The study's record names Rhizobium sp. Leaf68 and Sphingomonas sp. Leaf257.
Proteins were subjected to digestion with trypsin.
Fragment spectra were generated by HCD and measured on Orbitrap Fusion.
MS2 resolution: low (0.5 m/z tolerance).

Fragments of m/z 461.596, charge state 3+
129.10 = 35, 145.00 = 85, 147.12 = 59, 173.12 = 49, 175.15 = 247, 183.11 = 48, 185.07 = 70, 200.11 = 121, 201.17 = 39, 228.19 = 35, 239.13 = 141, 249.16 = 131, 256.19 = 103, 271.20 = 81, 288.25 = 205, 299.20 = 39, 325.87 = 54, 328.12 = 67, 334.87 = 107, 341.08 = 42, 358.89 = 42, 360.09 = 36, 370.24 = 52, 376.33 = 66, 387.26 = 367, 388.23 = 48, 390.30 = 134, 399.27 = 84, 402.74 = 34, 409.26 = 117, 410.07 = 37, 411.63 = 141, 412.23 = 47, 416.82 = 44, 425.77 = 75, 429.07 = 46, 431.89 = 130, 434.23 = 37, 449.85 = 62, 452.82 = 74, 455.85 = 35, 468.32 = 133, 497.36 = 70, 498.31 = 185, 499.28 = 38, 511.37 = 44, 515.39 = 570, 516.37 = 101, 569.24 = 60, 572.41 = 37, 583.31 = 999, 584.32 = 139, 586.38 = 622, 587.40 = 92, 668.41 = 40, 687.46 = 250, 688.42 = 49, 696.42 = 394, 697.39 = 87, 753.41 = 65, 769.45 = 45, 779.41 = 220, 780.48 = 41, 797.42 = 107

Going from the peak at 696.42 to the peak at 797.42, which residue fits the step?
Spacing 101.00 -> threonine (T), residue mass 101.05.

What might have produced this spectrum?
VRPDDLTAQVIR
Certainty: near certain, 99%

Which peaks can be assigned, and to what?
175.15  y1
228.19  a2
239.13  b2-NH3
256.19  b2
271.20  y2-NH3
288.25  y2
370.24  y3-NH3
387.26  y3
388.23  y3 13C
390.30  b7-H2O^2
399.27  b7^2
468.32  b4
497.36  y4-H2O
498.31  y4-NH3
499.28  y4-NH3 13C
515.39  y4
516.37  y4 13C
583.31  b5
584.32  b5 13C
586.38  y5
587.40  y5 13C
687.46  y6
688.42  y6 13C
696.42  b6
697.39  b6 13C
779.41  b7-H2O
780.48  b7-H2O 13C
797.42  b7